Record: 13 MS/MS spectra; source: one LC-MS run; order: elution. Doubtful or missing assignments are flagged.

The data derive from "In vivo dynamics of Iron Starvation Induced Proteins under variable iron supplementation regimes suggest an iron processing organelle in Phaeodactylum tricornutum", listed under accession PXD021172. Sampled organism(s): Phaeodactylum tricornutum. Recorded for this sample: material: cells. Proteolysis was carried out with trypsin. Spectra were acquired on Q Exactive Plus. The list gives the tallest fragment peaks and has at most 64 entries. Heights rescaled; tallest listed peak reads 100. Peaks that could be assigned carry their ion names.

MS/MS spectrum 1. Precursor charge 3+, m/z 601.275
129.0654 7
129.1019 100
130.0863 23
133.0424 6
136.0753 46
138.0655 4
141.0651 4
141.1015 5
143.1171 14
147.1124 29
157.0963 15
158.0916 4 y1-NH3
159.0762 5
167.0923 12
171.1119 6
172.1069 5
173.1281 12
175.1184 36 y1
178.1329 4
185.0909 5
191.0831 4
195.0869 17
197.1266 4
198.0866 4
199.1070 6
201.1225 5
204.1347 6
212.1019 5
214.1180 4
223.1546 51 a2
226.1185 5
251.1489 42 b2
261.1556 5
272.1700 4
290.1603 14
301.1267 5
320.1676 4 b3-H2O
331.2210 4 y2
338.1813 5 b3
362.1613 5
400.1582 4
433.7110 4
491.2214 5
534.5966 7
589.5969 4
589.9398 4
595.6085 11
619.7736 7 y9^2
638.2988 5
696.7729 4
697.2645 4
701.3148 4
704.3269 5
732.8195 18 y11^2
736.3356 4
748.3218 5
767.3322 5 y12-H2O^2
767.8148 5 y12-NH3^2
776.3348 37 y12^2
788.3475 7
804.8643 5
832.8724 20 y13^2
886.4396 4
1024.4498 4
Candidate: HLSPESED[Carbamidomethyl]EQDFRR
How sure: unlikely
Not ruled out: HLSPESE[Carbamidomethyl]DEQDFRR - unlikely; HLSPESEDE[Carbamidomethyl]QDFRR - unlikely; HLSPESEDEQD[Carbamidomethyl]FRR - unlikely
Measured neutral mass: 1800.803 Da

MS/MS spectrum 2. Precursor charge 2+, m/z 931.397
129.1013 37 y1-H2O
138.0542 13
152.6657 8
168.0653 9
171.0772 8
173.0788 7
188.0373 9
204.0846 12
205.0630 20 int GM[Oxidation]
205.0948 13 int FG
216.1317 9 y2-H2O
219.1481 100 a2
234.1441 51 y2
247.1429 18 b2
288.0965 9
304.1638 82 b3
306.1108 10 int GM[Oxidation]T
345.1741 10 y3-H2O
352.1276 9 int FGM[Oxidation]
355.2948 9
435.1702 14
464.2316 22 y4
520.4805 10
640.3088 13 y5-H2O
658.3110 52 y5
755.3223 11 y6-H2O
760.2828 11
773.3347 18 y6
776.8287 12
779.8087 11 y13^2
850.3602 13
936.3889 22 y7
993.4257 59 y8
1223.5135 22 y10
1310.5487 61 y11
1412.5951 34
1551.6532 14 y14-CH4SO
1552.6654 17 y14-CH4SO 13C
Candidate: VFGM[Oxidation]TSTEGYDH[Carbamidomethyl]TESK
How sure: likely
Measured neutral mass: 1860.779 Da

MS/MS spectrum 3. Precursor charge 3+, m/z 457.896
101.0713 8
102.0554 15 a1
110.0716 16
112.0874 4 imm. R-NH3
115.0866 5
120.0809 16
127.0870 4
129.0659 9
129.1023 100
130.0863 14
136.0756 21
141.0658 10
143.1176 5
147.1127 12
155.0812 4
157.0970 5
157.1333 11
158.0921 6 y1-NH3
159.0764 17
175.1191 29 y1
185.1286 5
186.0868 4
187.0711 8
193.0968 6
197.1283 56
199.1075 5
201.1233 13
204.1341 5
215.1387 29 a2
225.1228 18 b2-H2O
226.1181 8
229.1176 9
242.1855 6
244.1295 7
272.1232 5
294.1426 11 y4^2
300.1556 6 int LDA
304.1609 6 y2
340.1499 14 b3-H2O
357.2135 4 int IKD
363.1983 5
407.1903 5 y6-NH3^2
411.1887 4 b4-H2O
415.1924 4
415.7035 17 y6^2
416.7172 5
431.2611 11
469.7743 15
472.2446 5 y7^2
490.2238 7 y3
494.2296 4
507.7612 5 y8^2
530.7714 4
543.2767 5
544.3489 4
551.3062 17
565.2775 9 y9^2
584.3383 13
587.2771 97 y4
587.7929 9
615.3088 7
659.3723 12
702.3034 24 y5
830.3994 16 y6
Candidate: ELDAIKDPE[Carbamidomethyl]ER
How sure: probable
Not ruled out: ELDAIKDPEE[Carbamidomethyl]R - unlikely
Elemental formula: C57H94N16O23 | Measured neutral mass: 1370.666 Da | Order taken from the database: E1-L2

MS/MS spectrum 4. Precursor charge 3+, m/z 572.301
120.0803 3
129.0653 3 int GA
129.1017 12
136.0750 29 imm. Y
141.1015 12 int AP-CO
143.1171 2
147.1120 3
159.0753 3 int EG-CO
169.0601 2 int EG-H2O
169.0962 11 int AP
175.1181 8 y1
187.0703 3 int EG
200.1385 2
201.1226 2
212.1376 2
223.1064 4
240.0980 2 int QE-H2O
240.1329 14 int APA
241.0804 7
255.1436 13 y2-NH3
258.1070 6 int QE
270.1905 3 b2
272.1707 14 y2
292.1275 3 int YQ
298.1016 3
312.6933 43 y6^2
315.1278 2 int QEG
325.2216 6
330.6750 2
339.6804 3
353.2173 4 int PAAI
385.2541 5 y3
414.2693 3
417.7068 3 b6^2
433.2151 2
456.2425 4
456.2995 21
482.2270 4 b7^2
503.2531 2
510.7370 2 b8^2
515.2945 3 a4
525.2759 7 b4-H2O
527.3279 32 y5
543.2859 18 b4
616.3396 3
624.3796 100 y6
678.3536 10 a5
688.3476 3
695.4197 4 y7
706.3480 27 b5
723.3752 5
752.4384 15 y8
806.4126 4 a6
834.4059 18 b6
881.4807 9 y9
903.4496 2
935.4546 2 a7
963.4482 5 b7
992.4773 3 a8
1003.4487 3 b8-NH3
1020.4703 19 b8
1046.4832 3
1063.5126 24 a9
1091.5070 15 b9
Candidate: RIE[Carbamidomethyl]SYQEGAPAAIPR
How sure: possible
Not ruled out: [Carbamidomethyl]-RIESYQEGAPAAIPR - unlikely
Measured neutral mass: 1713.881 Da

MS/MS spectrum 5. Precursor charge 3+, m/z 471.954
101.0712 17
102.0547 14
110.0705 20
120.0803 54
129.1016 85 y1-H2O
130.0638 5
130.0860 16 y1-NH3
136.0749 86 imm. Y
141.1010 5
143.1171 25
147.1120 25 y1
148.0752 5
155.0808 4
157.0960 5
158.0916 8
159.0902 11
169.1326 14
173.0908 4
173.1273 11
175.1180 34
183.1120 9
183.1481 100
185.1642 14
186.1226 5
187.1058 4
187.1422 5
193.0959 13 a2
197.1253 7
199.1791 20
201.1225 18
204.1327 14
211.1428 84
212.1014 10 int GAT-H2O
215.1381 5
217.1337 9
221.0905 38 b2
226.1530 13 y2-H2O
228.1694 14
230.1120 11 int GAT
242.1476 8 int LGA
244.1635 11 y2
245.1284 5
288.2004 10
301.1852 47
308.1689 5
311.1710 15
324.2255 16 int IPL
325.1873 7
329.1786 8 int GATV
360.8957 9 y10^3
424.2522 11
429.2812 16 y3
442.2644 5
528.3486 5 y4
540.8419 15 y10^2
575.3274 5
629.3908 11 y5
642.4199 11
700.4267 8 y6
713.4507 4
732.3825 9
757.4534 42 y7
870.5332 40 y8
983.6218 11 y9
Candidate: YGIPLLGATVK[Carbamidomethyl]PK
How sure: likely
Measured neutral mass: 1412.840 Da

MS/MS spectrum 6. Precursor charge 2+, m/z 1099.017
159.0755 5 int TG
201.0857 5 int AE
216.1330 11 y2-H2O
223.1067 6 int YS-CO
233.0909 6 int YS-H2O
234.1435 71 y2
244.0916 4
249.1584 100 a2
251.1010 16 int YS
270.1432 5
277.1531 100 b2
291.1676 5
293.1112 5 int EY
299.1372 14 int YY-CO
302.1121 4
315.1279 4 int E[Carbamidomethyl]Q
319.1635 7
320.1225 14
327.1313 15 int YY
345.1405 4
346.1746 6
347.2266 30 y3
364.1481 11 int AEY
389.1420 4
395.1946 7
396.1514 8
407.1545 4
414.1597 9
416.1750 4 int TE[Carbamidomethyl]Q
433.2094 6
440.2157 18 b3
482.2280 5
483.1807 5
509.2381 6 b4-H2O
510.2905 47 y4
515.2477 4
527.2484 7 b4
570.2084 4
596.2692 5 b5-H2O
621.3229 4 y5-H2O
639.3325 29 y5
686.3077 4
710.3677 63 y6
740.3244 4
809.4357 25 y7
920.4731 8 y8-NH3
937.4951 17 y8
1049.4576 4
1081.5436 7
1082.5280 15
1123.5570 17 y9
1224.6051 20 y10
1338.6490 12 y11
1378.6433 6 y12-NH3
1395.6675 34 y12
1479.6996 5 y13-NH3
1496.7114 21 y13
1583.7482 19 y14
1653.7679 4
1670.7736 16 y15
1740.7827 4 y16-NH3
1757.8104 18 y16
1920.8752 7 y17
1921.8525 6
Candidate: IYYSSSTGNTE[Carbamidomethyl]QVAEYISK
How sure: probable
Elemental formula: C96H145N23O36 | Measured neutral mass: 2196.019 Da | Order taken from the database: I1-Y2, S18-K19

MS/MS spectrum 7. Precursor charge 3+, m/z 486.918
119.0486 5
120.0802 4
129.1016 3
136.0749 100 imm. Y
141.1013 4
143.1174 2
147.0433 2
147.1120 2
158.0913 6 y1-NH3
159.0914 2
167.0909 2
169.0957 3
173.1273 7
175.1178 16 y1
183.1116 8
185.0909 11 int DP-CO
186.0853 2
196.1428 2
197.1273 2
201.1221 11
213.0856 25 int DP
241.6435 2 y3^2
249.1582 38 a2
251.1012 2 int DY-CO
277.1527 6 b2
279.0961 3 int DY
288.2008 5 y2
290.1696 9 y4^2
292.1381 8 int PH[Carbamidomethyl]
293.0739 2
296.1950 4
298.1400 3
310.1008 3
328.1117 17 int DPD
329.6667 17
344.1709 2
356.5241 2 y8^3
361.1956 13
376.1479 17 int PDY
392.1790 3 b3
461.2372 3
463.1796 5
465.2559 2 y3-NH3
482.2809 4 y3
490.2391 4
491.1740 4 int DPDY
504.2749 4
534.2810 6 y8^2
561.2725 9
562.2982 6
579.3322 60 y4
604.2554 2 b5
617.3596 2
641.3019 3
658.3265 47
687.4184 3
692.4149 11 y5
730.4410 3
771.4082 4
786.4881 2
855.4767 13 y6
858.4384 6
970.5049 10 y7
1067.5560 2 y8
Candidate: YLDPDYLPH[Carbamidomethyl]LR
How sure: probable
Elemental formula: C68H99N17O19 | Measured neutral mass: 1457.732 Da | Order taken from the database: Y1-L2

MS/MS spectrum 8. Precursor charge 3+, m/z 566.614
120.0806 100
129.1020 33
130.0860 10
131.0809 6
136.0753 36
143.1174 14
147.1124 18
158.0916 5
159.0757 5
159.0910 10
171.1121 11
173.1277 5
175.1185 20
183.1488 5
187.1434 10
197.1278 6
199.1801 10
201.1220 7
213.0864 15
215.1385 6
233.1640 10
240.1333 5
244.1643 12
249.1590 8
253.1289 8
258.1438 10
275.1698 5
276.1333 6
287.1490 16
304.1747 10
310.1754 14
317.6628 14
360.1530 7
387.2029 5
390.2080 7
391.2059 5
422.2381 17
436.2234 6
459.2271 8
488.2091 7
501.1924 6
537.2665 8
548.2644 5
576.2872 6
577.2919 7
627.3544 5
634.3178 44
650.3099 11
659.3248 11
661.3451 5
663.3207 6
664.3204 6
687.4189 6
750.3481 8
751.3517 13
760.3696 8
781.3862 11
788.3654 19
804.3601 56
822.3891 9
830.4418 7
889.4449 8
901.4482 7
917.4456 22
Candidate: none found
Measured neutral mass: 1696.820 Da

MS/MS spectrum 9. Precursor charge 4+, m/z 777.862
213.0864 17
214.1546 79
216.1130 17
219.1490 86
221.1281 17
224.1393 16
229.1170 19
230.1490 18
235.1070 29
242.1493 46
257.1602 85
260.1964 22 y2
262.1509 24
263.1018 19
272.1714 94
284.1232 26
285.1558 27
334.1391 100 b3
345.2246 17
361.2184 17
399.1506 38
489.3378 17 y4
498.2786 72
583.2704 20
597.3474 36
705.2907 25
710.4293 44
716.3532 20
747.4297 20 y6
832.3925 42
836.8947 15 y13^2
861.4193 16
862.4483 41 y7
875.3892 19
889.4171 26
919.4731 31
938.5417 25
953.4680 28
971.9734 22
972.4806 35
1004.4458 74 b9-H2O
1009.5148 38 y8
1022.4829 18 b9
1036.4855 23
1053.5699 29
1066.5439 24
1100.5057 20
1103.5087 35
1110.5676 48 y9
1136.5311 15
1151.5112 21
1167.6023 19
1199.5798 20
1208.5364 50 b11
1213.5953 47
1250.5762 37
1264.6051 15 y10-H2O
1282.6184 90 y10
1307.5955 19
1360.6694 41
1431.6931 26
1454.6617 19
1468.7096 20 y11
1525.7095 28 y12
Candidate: GEFVGDFRNDAIDFGWD[Carbamidomethyl]TFDEETKLK
How sure: possible
Not ruled out: GEFVGDFRNDAIDFGWDTFD[Carbamidomethyl]EETKLK - unlikely
Measured neutral mass: 3107.419 Da

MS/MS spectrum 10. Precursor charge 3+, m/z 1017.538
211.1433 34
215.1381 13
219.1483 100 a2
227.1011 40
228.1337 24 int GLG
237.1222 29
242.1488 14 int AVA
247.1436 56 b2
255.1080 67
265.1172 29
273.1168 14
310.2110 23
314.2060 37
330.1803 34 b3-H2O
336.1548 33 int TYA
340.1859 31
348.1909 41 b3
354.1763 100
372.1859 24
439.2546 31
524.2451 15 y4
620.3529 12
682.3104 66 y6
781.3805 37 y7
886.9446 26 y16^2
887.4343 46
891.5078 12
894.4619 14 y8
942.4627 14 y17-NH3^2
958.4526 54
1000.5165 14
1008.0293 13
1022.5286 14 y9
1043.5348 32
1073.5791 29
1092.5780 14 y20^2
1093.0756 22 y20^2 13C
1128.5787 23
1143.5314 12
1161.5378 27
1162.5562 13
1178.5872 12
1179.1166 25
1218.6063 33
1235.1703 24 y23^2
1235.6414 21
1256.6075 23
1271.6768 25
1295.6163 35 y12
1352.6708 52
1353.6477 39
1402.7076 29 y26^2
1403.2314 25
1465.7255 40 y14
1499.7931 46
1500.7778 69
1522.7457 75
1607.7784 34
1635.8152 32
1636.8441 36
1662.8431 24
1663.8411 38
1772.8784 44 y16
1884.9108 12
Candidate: FVTYALTAVALQH[Carbamidomethyl]LGLGTDQLVGTYGER
How sure: possible
Not ruled out: FVTYALTAVALQHLGLGTD[Carbamidomethyl]QLVGTYGER - unlikely
Measured neutral mass: 3049.592 Da

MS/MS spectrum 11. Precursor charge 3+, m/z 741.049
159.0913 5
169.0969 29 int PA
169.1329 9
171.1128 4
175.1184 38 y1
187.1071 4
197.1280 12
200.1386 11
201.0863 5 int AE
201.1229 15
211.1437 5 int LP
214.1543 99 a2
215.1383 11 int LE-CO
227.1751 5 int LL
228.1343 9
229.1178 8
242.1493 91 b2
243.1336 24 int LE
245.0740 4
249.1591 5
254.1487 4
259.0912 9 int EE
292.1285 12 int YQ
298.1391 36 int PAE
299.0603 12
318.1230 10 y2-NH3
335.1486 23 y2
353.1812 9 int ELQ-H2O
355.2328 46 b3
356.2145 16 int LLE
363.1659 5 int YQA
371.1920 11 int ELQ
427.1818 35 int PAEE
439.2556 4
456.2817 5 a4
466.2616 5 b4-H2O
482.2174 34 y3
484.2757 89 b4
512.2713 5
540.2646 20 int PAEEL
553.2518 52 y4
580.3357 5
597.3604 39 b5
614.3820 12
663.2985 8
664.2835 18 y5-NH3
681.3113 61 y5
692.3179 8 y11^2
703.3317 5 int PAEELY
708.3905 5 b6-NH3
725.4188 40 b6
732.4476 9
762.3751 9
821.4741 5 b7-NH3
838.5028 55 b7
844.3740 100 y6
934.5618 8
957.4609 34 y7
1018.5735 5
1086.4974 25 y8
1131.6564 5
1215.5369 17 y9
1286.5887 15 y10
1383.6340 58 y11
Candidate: [Carbamidomethyl]-ALLELQLPAEELYQAFC[Carbamidomethyl]R
How sure: likely
Measured neutral mass: 2220.125 Da

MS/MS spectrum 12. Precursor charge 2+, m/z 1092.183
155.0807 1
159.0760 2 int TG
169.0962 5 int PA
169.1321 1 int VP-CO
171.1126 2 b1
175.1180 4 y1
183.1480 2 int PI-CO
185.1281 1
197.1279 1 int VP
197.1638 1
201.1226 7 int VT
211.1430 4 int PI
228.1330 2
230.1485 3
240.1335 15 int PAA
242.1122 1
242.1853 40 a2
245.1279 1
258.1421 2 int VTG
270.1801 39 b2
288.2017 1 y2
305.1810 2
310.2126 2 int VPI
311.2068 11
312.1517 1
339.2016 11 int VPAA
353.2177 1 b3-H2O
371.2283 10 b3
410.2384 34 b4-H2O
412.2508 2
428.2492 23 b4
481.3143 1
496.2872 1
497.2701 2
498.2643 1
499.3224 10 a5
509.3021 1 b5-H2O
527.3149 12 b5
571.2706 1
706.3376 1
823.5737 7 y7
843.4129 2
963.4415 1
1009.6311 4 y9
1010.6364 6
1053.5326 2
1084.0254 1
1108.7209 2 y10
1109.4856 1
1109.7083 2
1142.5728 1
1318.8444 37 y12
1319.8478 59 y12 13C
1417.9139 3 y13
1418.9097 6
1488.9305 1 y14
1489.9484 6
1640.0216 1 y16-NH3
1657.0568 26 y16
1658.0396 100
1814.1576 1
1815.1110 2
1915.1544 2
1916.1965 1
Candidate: [Carbamidomethyl]-IVTGVPAAVPIVGEPLVLILR
How sure: probable
Elemental formula: C103H179N25O26 | Measured neutral mass: 2182.351 Da | Order taken from the database: P6-A7, P10-I11, G13-E14, P15-I19

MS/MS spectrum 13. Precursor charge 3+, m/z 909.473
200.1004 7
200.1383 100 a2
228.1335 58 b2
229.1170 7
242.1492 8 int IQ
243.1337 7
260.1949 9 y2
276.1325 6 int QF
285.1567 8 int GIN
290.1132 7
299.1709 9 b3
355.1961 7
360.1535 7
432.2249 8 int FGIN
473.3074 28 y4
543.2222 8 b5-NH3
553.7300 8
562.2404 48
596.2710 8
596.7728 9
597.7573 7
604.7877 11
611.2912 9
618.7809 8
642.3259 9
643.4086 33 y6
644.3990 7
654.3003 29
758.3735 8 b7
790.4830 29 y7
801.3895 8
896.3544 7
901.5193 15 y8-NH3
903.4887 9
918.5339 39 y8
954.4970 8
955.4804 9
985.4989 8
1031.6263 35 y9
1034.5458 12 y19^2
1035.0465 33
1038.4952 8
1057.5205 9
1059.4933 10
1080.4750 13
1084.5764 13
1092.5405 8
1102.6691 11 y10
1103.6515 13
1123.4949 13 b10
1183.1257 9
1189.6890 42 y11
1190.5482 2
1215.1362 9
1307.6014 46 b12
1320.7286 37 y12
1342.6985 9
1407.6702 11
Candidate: NIANM[Oxidation]VVNNDLAVMSAIQFGINVLK + a sodium ion in place of a proton (+21.982 Da) (site open)
How sure: probable
Measured neutral mass: 2725.397 Da